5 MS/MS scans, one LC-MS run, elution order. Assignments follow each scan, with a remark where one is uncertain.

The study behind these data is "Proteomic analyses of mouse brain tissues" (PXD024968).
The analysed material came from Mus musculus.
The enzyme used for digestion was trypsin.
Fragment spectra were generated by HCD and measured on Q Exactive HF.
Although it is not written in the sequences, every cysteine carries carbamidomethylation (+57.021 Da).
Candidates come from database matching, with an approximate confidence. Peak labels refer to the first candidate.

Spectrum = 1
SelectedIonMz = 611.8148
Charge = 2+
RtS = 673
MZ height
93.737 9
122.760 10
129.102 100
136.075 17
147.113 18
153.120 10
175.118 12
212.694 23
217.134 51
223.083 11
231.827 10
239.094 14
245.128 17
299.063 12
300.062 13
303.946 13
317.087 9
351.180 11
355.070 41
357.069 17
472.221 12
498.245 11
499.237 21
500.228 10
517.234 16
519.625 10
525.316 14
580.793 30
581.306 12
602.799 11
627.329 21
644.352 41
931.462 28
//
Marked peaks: -
Best hit: none found

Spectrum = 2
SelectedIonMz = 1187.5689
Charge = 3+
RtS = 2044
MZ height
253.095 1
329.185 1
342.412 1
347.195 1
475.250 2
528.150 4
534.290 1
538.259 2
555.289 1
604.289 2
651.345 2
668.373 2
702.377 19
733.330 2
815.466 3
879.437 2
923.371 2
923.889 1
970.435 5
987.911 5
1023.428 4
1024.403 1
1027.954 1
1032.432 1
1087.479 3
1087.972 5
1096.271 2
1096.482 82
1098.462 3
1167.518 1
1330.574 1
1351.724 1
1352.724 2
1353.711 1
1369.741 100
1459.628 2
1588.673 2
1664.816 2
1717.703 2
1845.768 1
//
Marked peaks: -
Best hit: unassigned

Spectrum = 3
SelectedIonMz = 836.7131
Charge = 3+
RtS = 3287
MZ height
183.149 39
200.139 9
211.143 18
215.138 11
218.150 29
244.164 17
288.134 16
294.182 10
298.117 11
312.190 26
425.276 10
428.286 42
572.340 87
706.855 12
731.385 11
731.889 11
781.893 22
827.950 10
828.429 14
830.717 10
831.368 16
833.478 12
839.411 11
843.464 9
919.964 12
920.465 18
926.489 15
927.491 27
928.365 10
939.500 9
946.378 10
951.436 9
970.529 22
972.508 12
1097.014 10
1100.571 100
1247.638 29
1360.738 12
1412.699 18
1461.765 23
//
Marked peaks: -
Best hit: unidentified

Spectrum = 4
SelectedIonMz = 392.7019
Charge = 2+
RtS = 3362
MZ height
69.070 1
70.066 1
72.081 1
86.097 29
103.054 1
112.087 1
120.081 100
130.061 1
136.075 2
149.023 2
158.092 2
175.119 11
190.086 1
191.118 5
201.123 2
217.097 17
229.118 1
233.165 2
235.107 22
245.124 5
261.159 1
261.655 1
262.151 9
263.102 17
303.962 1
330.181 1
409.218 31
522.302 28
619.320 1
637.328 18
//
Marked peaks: -
Best hit: no reliable match

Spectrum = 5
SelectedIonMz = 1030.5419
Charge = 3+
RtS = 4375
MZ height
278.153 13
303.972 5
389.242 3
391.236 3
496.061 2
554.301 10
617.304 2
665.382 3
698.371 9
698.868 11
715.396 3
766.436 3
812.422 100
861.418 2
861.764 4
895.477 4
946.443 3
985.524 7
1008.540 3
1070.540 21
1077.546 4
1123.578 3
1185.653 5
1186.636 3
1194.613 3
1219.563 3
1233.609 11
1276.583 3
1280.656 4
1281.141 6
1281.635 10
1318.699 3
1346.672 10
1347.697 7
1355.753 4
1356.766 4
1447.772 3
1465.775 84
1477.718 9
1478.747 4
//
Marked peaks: -
Best hit: none found